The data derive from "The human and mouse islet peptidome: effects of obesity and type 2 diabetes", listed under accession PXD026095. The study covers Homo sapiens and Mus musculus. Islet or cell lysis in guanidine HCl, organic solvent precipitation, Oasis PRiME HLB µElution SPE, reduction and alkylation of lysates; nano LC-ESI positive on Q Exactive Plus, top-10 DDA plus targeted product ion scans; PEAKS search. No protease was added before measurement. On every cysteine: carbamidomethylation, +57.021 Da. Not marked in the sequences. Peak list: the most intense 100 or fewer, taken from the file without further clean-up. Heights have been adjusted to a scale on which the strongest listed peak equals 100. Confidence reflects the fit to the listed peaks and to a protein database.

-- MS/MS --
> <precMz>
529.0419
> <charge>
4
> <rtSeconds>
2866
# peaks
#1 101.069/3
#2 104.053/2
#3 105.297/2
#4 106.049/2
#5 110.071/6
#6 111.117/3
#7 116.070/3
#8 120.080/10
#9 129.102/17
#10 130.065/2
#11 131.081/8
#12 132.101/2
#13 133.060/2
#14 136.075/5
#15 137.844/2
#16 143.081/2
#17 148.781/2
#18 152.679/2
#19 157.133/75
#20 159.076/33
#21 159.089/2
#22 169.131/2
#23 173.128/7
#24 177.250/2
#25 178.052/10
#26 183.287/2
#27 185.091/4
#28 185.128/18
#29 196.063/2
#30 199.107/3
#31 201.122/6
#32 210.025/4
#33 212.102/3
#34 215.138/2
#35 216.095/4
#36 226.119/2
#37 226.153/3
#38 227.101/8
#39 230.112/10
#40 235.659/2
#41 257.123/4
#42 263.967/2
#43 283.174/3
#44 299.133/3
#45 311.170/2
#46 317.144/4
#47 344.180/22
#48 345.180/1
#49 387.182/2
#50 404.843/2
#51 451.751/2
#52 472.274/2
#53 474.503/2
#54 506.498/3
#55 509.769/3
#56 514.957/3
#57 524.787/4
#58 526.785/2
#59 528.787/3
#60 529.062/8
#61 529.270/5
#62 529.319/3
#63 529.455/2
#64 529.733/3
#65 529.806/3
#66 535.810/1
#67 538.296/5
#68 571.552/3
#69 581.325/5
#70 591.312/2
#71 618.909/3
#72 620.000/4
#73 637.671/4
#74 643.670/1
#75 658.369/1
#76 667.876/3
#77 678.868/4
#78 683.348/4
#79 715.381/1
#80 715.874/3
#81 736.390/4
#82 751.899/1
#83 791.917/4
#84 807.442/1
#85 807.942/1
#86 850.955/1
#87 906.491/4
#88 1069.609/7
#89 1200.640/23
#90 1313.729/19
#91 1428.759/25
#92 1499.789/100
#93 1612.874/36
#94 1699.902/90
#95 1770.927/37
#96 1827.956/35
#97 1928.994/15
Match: AITGASLADIMAKRNQKPEV
Conf.: secure
PTMs: none
Molecular formula: C90H157N27O29S
Precursor mass error: +1.1 ppm
Matched intensity: 75%
Bonds covered: 12 of 19
Protein's organism: Homo sapiens
Measured neutral mass: 2112.138 Da
Order not shown by the fragments: A1-I2, A12-Q16, P18-V20
Identified fragments: 344.18 [y3], 472.27 [y4], 1069.61 [y9], 1200.64 [y10], 1313.73 [y11], 1428.76 [y12], 1499.79 [y13], 1612.87 [y14], 538.30 [y14^3+], 1699.90 [y15], 1770.93 [y16], 1827.96 [y17], 1928.99 [y18], 643.67 [y18^3+], 185.13 [b2], 526.79 [y9-NH3^2+], 157.13 [a2], 524.79 [prec-NH3^4+], 131.08 [internal TG-CO], 159.08 [internal TG], 173.13 [internal SL-CO], 199.11 [internal PE-CO], 201.12 [internal SL], 212.10 [internal TGA-H2O], 215.14 [internal IT], 216.10 [internal GAS], 226.15 [internal KP], 227.10 [internal PE], 230.11 [internal TGA], 317.14 [internal TGAS], 387.18 [internal SLAD], 101.07 [immonium Q], 104.05 [immonium M], 345.18 [y3 13C]